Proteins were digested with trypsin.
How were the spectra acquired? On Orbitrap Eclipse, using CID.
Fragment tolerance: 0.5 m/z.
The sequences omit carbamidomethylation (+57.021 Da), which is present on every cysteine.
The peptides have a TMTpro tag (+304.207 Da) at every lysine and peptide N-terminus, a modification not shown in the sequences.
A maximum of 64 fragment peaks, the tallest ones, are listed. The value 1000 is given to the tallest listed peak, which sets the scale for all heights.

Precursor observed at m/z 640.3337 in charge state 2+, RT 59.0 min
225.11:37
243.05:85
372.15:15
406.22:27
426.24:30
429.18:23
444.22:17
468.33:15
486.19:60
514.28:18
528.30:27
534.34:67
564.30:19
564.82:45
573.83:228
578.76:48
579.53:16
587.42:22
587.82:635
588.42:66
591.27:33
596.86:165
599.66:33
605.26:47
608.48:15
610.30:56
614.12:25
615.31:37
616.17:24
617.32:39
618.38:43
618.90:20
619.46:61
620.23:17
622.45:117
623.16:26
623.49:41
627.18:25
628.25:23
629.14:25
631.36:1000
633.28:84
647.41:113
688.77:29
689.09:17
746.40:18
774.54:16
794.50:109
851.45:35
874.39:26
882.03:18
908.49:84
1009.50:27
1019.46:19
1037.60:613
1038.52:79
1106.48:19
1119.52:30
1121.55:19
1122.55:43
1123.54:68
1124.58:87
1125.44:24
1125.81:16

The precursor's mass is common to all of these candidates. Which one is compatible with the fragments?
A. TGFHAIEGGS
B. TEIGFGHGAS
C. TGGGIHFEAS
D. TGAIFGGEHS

D, peptide TGAIFGGEHS. Count the b and y ions that match: 4 for A, 3 for B, 3 for C and 15 for D.

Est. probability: 99%
Peak annotations:
225.11: y2-H2O+
243.05: y2+
372.15: y3+
406.22: b1+
429.18: y4+
486.19: y5+
534.34: b3+
587.82: b9++
615.31: y6-H2O+
619.46: a4+
631.36: prec-H2O++
633.28: y6+
647.41: b4+
794.50: b5+
851.45: b6+
874.39: y9+
908.49: b7+
1037.60: b8+
1038.52: b8+ iso1